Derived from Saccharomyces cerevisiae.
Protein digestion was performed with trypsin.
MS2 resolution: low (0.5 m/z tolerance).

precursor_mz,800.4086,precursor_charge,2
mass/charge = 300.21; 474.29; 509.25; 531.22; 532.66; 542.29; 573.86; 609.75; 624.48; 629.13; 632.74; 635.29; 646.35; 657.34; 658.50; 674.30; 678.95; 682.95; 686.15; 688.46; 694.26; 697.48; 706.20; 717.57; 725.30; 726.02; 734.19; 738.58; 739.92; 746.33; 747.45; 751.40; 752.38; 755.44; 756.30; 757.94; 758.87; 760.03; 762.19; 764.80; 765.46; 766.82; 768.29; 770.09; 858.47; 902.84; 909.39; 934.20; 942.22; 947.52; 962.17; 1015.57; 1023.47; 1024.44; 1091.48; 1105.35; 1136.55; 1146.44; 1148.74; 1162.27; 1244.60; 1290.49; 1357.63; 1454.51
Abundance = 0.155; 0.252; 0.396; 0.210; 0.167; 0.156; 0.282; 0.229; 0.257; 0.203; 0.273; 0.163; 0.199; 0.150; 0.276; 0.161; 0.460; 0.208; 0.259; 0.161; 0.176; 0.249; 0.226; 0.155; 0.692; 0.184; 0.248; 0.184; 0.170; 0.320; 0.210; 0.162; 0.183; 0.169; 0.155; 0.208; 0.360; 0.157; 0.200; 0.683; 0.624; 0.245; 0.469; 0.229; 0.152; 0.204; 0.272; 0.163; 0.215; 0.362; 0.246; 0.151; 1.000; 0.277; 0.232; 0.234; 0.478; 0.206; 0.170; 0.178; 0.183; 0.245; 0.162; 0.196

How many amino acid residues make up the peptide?
Length: 14 residues.

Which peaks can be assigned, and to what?
1023.47  y9
725.30  y6
1136.55  y10
509.25  y4
1024.44  y9 isotope
909.39  y8
1290.49  b12
1091.48  b10
674.30  b6-NH3
858.47  b8-NH3

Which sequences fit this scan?
STFQLNIATDAQYK
Estimated probability: 99%
Other contenders: none found

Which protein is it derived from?
Protein TMA108 (TMA108, P40462), residues 173 to 186.